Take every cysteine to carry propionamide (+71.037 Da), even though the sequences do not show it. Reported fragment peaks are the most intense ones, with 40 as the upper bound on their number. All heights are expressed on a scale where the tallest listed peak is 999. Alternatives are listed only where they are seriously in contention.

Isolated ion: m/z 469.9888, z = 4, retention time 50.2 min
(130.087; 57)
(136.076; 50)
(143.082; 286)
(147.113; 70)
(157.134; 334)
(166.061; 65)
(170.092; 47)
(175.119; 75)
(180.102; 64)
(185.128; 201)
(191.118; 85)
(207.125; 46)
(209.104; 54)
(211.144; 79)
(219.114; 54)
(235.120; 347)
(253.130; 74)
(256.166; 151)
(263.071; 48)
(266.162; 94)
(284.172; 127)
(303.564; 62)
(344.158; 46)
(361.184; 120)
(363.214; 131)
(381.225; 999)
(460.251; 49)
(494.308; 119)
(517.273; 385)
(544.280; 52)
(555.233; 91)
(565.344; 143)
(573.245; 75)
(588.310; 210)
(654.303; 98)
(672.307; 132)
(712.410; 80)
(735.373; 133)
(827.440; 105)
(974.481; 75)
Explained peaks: 381.225 [y3]; 235.120 [PH internal]; 157.134 [AL-CO internal]; 143.082 [b2]; 185.128 [AL internal]; 256.166 [b3]; 565.344 [y5]; 363.214 [y3-H2O]; 284.172 [y2]; 494.308 [y4]; 827.440 [y7]; 266.162 [y2-H2O]; 191.118 [y3++]; 712.410 [y6]; 211.144 [IP internal]; 974.481 [y8]; 147.113 [y1]; 130.087 [y1-NH3]; 219.114 [FA internal]; 544.280 [y9++]; 263.071 [M[Oxidation]D internal]; 207.125 [PH-CO internal]
First choice: AALAGGTTM[Oxidation]IM[Oxidation]DFAIPHK
How sure: 99%
Modified residues: oxidation on M9 and oxidation on M11
Formula: C82H133N21O25S2
Intensity explained: 67%
Backbone bonds with an ion: 11 of 17
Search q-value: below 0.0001
Protein match: Dihydropyrimidinase (DPYS, E1BFN6)
Protein's organism: Bos taurus
Measured neutral mass: 1875.926 Da

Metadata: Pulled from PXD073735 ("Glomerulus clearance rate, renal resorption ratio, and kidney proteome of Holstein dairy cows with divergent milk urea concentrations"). The sample was taken from Bos taurus. Recorded for this sample: strain: German Holstein; material: kidney cortex and medulla; medium: total mixed ration, 15% crude protein. The sample was digested using trypsin. Spectrometer: Q Exactive HF.